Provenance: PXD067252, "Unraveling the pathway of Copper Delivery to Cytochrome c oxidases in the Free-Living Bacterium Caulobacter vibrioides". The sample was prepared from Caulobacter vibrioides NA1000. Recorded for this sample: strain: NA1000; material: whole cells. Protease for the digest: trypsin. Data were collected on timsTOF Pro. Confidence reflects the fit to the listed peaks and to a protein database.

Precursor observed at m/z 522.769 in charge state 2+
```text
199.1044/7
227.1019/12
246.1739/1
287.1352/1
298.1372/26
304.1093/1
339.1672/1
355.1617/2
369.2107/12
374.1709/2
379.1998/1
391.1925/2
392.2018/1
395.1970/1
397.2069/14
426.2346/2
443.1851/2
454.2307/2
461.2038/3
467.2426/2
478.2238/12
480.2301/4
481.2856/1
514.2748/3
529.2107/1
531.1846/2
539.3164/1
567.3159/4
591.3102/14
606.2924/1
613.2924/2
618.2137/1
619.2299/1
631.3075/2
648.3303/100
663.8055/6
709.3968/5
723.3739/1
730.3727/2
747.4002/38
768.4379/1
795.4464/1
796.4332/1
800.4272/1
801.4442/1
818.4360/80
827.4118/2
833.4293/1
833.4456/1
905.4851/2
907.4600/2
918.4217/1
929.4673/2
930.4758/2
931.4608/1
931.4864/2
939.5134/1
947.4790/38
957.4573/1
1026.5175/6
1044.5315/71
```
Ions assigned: y6 at 648.3303, y8 at 818.4360, precursor at 1044.5315, y9 at 947.4790, y7 at 747.4002, b3 at 298.1372, b4 at 397.2069, y5 at 591.3102, a4 at 369.2107, y4 at 478.2238, b2 at 227.1019, a2 at 199.1044, b6 at 567.3159, y4-NH3 at 461.2038, y3 at 391.1925, y7-NH3 at 730.3727, b5 at 454.2307, a5 at 426.2346, y6-NH3 at 631.3075, y9-H2O at 929.4673, y3-NH3 at 374.1709, a6 at 539.3164, y2-NH3 at 287.1352, b4-H2O at 379.1998, b8-H2O at 723.3739, y8-H2O at 800.4272
Peptide call: PEAVGLSSER (99%)
Modifications: none; Chemical formula: C43H73N13O17; Calculated monoisotopic mass: 1043.5247 Da; Intensity explained: 87%; Bond coverage: 7 of 9; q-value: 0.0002; From protein: Beta-lactamase family protein (CCNA_03294, A0A0H3CB89); Peptide ends: one end was not made by the enzyme; Order not shown by the fragments: S8-R10